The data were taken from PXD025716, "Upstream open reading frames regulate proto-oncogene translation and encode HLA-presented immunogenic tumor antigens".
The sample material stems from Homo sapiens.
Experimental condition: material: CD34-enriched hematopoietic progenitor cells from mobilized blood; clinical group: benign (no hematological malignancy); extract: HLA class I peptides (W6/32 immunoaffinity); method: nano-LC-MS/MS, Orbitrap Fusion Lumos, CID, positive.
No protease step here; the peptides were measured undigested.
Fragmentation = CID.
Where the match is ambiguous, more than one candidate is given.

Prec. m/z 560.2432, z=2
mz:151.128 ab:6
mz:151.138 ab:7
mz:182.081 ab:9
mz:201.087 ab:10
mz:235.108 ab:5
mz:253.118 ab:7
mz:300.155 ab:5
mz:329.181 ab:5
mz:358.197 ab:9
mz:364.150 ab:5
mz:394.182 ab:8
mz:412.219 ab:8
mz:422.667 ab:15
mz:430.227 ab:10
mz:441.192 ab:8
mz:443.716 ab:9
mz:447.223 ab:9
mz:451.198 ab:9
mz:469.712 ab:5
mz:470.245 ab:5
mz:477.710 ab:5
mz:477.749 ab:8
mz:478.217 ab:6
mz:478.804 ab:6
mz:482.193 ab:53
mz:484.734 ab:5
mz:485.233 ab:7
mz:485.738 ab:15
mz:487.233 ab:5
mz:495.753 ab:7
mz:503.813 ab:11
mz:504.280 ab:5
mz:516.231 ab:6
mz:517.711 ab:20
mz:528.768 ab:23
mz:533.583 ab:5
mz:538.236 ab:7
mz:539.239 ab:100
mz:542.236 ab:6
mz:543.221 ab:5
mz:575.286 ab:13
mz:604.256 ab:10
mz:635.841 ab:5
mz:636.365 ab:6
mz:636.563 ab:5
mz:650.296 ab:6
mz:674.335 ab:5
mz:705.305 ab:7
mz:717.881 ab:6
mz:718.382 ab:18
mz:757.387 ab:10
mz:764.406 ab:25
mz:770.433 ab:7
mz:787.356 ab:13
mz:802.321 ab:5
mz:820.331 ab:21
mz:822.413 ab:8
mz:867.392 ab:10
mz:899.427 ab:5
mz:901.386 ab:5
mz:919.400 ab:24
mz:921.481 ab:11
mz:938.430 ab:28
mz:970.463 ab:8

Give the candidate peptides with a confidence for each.
AEVDTYCRY
Confidence: secure
Not ruled out: n/a

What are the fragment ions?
{"y1": 182.081, "b2": 201.087, "b3": 300.155, "y3": 441.192, "y7-18^2+": 451.198, "b5": 516.231, "y4": 604.256, "y5": 705.305, "y6-18": 802.321, "y6": 820.331, "y7-18": 901.386, "y7": 919.400}

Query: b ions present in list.
b2, b3 and b5.

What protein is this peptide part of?
HLA class II histocompatibility antigen, DR beta 4 chain (HLA-DRB4, P13762), residues 102 to 110.